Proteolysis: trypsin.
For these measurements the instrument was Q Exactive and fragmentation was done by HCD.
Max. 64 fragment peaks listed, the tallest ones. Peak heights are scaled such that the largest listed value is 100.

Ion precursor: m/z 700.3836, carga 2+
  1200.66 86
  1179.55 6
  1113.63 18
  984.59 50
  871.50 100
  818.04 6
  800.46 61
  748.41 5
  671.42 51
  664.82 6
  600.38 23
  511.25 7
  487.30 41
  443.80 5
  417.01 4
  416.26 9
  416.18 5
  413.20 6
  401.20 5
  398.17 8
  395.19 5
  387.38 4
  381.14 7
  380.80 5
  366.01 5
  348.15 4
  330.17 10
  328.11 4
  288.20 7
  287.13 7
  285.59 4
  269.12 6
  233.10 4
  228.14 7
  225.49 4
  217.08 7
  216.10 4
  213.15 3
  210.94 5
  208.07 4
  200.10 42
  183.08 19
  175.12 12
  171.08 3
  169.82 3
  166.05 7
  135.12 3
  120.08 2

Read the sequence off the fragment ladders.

Given a precursor m/z of 700.3836 and a charge of 2+, the neutral mass equals 1398.753 Da.

y ladder, starting at 19.018 for water plus a proton, read from the C-terminus:
y1 175.12: +156.10 = R
y2 288.20: +113.08 = L/I
y3 416.26: +128.06 = Q
y4 487.30: +71.04 = A
y5 600.38: +113.08 = L/I
y6 671.42: +71.04 = A
y7 800.46: +129.04 = E
y8 871.50: +71.04 = A
y9 984.59: +113.09 = L/I
y10 1113.63: +129.04 = E
y11 1200.66: +87.03 = S
From: last y ion; to: whole peptide (MH+); difference: 199.10 = a gap, perhaps A + Q

b ions read from the N-terminal end; the starting point is a proton (1.007):
b2 200.10: +199.09 = a gap, perhaps A + Q
b3 287.13: +87.03 = S
b4 416.18: +129.05 = E

The steps fix [gap 199.09]SELAEALAQLR, where a mass stands for residues that they leave open. I and L are not distinguished.

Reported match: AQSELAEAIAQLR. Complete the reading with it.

AQ weighs 199.096, for the gap of 199.09.
Peptide mass: 1398.747 Da (calculated).

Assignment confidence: 0.99
Annotated peaks: 175.12: y1 +R | 288.20: y2 +L | 416.26: y3 +Q | 487.30: y4 +A | 600.38: y5 +I | 671.42: y6 +A | 800.46: y7 +E | 871.50: y8 +A | 984.59: y9 +L | 1113.63: y10 +E | 1200.66: y11 +S | 200.10: b2 +AQ | 287.13: b3 +S | 416.18: b4 +E | 183.08: b2-17 | 269.12: b3-18 | 398.17: b4-18 | 511.25: b5-18 | 216.10: internal-QS | 217.08: internal-SE | 330.17: internal-SEL | 401.20: internal-SELA